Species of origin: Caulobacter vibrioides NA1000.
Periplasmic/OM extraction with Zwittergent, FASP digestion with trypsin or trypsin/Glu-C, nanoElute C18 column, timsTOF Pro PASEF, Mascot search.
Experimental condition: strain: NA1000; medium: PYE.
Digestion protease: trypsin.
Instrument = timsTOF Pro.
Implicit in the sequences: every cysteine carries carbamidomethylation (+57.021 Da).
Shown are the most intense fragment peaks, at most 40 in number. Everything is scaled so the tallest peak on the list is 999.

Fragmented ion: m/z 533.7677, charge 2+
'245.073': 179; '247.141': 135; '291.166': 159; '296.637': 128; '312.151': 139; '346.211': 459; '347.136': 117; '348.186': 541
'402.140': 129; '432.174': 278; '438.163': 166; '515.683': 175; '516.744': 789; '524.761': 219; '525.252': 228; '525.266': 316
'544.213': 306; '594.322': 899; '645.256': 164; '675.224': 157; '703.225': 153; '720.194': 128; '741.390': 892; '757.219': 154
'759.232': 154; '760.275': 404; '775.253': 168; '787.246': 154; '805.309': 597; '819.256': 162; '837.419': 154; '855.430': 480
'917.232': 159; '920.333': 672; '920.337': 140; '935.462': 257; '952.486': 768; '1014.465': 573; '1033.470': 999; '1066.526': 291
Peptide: NPNFFVGGSK
ID confidence: very high
Next best: -
Modifications: none; Formula: C49H71N13O14; Theoretical neutral mass: 1065.5243 Da; Mass error: -3.3 ppm; Matched intensity: 37%; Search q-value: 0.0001; Source protein: TonB-dependent receptor (CCNA_03023, A0A0H3CAJ6); Position in protein: 408-417; Measured neutral mass: 1065.521 Da; Residues the ladder does not order: F5-V6, G8-K10
Interpreted peaks:
'245.073': 179 = unassigned; '247.141': 135 = unassigned; '291.166': 159 = y(3); '296.637': 128 = unassigned; '312.151': 139 = unassigned; '346.211': 459 = unassigned; '347.136': 117 = unassigned; '348.186': 541 = y(4)
'402.140': 129 = unassigned; '432.174': 278 = unassigned; '438.163': 166 = unassigned; '515.683': 175 = unassigned; '516.744': 789 = unassigned; '524.761': 219 = prec-H2O++; '525.252': 228 = prec-NH3++; '525.266': 316 = unassigned
'544.213': 306 = unassigned; '594.322': 899 = y(6); '645.256': 164 = unassigned; '675.224': 157 = unassigned; '703.225': 153 = unassigned; '720.194': 128 = unassigned; '741.390': 892 = y(7); '757.219': 154 = unassigned
'759.232': 154 = unassigned; '760.275': 404 = unassigned; '775.253': 168 = unassigned; '787.246': 154 = unassigned; '805.309': 597 = unassigned; '819.256': 162 = unassigned; '837.419': 154 = y(8)-H2O; '855.430': 480 = y(8)
'917.232': 159 = unassigned; '920.333': 672 = unassigned; '920.337': 140 = unassigned; '935.462': 257 = y(9)-NH3; '952.486': 768 = y(9); '1014.465': 573 = unassigned; '1033.470': 999 = unassigned; '1066.526': 291 = prec